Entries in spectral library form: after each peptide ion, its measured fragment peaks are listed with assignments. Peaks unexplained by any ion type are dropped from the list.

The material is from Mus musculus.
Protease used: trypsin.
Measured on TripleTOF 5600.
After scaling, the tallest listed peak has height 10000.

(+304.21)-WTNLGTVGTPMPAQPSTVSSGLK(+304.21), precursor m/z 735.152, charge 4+
-----
169.0973 (2462) (int. PA)
297.1546 (7031) (int. PAQ)
451.3155 (10000) (y1)
491.2899 (3904) (b1)
621.4114 (3296) (y3)
706.3754 (7959) (b3)
708.4518 (2375) (y4)
795.4866 (4434) (y5)
819.4568 (3252) (b4)
876.4797 (3293) (b5)
959.5111 (3069) (b6-H2O)
977.5251 (2383) (b6)
1076.6117 (1877) (b7)
1179.7057 (2457) (y9)
1444.7671 (1461) (b11-H2O)
1612.8444 (1423) (b13-H2O)
-----
Certainty: very high